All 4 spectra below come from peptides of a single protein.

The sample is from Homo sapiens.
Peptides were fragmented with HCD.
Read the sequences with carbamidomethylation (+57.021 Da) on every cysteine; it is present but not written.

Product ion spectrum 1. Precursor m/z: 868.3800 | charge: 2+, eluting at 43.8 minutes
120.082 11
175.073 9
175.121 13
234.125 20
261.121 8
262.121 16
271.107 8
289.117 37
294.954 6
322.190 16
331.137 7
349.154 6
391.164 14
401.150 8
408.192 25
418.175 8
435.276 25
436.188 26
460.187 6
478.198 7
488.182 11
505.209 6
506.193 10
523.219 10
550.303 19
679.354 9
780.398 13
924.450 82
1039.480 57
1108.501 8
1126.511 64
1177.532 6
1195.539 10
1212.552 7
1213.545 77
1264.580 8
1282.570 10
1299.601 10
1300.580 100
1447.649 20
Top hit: SSNFSSSN(deam)GSTEDLFR
How sure: 0.99
Other contenders: -
Fragment annotation:
175.121 y1
322.190 y2
435.276 y3
550.303 y4
679.354 y5
780.398 y6
924.450 y8
1039.480 y9
1126.511 y10
1213.545 y11
1300.580 y12
1447.649 y13
175.073 b2
289.117 b3
436.188 b4
523.219 b5
1108.501 y10-H2O
1195.539 y11-H2O
1282.570 y12-H2O
271.107 b3-H2O
418.175 b4-H2O
505.209 b5-H2O
506.193 b5-NH3
261.121 a3
408.192 a4
234.125 internal NF-CO
262.121 internal NF
349.154 internal SNF
120.082 immonium F

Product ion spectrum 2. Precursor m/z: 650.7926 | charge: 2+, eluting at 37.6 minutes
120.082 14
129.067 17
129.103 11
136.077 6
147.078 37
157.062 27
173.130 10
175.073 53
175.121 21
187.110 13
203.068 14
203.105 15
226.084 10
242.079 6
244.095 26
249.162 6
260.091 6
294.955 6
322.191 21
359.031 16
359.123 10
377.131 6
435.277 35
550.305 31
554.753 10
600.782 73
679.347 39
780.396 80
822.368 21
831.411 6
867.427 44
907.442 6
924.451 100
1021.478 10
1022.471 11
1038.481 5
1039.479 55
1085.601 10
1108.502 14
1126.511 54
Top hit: SSSN(deam)GSTEDLFR
How sure: 0.99
Other contenders: -
Fragment annotation:
175.121 y1
322.191 y2
435.277 y3
550.305 y4
679.347 y5
780.396 y6
867.427 y7
924.451 y8
1039.479 y9
1126.511 y10
175.073 b2
377.131 b4
1108.502 y10-H2O
554.753 y10-H2O^2+
157.062 b2-H2O
244.095 b3-H2O
359.123 b4-H2O
147.078 a2
203.068 internal SN(deam)
242.079 internal SN(deam)G-H2O
260.091 internal SN(deam)G
120.082 immonium F

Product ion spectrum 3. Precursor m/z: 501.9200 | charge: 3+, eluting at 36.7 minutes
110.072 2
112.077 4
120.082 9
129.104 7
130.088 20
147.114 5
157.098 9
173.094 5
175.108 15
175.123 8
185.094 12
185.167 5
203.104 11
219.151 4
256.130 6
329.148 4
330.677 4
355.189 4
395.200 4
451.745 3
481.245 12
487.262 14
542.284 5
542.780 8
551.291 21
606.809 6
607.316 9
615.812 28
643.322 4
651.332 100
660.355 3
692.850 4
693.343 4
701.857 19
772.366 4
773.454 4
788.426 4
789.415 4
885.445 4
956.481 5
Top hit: TTAEQALEEEARR
How sure: 0.99
Other contenders: -
Fragment annotation:
175.123 y1
660.355 y5
330.677 y5^2+
395.200 y6^2+
451.745 y7^2+
487.262 y8^2+
551.291 y9^2+
615.812 y10^2+
651.332 y11^2+
701.857 y12^2+
203.104 b2
643.322 y5-NH3
772.366 y6-NH3
885.445 y7-NH3
956.481 y8-NH3
542.284 y9-H2O^2+
542.780 y9-NH3^2+
606.809 y10-H2O^2+
692.850 y12-H2O^2+
693.343 y12-NH3^2+
185.094 b2-H2O
256.130 b3-H2O
175.108 a2
173.094 internal TA
329.148 internal AEQ

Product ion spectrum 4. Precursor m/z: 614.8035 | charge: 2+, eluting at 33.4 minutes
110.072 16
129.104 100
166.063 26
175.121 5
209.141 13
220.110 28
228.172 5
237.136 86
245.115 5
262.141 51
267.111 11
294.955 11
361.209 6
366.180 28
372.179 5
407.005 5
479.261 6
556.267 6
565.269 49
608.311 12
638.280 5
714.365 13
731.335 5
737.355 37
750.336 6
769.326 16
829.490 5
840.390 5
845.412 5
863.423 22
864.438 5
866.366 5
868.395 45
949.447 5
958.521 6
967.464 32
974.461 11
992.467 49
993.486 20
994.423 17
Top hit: VHELEEMVKD
How sure: 0.99
Other contenders: -
Fragment annotation:
262.141 y2
361.209 y3
750.336 y6
863.423 y7
992.467 y8
565.269 y9^2+
237.136 b2
366.180 b3
479.261 b4
608.311 b5
737.355 b6
868.395 b7
967.464 b8
245.115 y2-NH3
845.412 y7-H2O
974.461 y8-H2O
556.267 y9-H2O^2+
949.447 b8-H2O
209.141 a2
228.172 internal VK
267.111 internal HE
372.179 internal ELE
110.072 immonium H

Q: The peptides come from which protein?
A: Rab11 family-interacting protein 4 (RAB11FIP4, Q86YS3).

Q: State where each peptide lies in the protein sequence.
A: SSNFSSSNGSTEDLFR (315-330), SSSNGSTEDLFR (319-330), VHELEEMVKD (379-388), TTAEQALEEEARR (391-403).

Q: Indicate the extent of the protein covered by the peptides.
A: The sequence coverage is 39 of 637 residues, equal to 6%.